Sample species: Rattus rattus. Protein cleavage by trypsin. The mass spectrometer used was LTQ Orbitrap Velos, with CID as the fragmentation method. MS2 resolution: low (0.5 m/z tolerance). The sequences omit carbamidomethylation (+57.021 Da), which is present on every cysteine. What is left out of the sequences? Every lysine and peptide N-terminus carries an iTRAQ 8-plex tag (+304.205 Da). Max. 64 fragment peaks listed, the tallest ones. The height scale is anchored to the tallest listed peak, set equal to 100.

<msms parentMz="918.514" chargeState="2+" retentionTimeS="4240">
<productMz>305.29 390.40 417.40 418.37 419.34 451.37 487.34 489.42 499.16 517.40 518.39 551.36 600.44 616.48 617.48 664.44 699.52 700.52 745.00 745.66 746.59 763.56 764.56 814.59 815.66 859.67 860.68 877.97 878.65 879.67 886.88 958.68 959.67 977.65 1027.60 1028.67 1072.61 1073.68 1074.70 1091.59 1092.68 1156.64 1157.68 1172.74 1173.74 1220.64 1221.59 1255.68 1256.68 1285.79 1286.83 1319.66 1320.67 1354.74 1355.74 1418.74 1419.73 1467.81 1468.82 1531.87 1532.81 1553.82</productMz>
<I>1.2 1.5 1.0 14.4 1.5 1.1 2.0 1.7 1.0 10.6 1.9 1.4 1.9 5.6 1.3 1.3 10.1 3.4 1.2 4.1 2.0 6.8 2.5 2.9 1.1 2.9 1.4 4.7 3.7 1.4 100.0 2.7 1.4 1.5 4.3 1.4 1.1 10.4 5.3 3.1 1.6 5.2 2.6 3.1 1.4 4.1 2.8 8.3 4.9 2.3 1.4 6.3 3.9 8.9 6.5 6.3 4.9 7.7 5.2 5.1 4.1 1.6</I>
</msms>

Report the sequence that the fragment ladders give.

Neutral mass 1835.013 Da (precursor m/z 918.514, 2+).

The y series is read from the C-terminus and starts from water plus a proton (19.018):
y 763.56: +744.54 = unidentified residues
y 1091.59: +328.03 = unidentified residues
y 1220.64: +129.05 = E
y 1319.66: +99.02 = V
y 1418.74: +99.08 = V
From the final y ion to the full peptide (MH+): 417.28 = L/I with the terminal +304.21

b ions, from the N-terminus, starting at a proton (1.007):
b1 418.37: +417.36 = L/I with the terminal +304.21
b2 517.40: +99.03 = V
b3 616.48: +99.08 = V
b4 745.66: +129.18 = E
b5 859.67: +114.01 = N
b6 958.68: +99.01 = V
b7 1073.68: +115.00 = D
b8 1172.74: +99.06 = V
b9 1285.79: +113.05 = L/I
Gap between the last b ion and the whole peptide (MH+, less water): 532.22 = unidentified residues

Partial sequence: LVVENVDVL[532.22]. I and L are not distinguished.

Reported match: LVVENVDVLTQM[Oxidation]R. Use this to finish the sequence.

532.22 = TQM[Oxidation]R (calculated 532.243)
Its calculated mass is 1835.013 Da, and the precursor gives 1835.013.

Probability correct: 0.99
Ions assigned:
b1 418.37
b1 13C 419.34
b2 517.40
b2 13C 518.39
b3 616.48
b3 13C 617.48
b4 745.66
b4 13C 746.59
y6 763.56
y6 13C 764.56
b5 859.67
b5 13C 860.68
b6 958.68
b7 1073.68
b7 13C 1074.70
y9 1091.59
y9 13C 1092.68
b8 1172.74
b8 13C 1173.74
y10 1220.64
y10 13C 1221.59
b9 1285.79
b9 13C 1286.83
y11 1319.66
y11 13C 1320.67
y12 1418.74
y12 13C 1419.73